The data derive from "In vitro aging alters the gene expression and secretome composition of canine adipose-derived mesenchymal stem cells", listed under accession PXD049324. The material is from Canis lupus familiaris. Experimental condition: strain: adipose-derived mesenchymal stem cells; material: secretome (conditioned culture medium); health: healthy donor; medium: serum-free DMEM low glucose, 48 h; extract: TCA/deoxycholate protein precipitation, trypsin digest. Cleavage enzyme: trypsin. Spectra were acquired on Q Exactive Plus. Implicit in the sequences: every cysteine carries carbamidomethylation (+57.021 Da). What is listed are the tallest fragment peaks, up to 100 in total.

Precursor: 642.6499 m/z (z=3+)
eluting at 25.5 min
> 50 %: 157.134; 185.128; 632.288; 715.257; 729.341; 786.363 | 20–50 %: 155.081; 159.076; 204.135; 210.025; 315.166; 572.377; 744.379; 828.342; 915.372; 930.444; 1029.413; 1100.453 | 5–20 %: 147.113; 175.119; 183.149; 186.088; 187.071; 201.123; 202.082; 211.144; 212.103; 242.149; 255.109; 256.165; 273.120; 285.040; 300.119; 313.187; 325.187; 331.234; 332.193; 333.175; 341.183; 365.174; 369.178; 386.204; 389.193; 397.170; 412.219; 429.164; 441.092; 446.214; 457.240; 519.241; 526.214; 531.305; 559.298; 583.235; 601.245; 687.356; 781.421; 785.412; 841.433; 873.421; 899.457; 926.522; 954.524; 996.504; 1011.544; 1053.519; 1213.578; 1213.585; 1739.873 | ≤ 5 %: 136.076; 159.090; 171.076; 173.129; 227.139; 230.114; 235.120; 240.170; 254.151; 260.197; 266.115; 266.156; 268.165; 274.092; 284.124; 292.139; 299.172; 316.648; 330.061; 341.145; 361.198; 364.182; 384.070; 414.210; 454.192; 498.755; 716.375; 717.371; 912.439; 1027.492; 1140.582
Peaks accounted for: 147.113 -> y1, 204.135 -> y2, 333.175 -> y3, 519.241 -> y5, 729.341 -> y7, 365.174 -> y7++, 786.363 -> y8, 996.504 -> y10, 498.755 -> y10++, 1053.519 -> y11, 1739.873 -> y18, 187.071 -> b2, 284.124 -> b3, 341.145 -> b4, 873.421 -> b9, 930.444 -> b10, 1027.492 -> b11, 1140.582 -> b12, 315.166 -> y3-H2O, 266.115 -> b3-H2O, 364.182 -> b8-H2O++, 912.439 -> b10-H2O, 159.076 -> a2, 268.165 -> int GPI, 292.139 -> int GPH, 299.172 -> int GIQ, 300.119 -> int P[+15.9949]GE, 325.187 -> int GPIG, 389.193 -> int PGPH, 397.170 -> int PP[+15.9949]GE, 429.164 -> int P[+15.9949]GEE, 446.214 -> int PGPHG, 526.214 -> int PP[+15.9949]GEE, 559.298 -> int PGPHGI, 583.235 -> int PP[+15.9949]GEEG
Proposed peptide: GEPGPHGIQGPIGPP[+15.9949]GEEGK
Estimated confidence: 0.75
Close rivals: none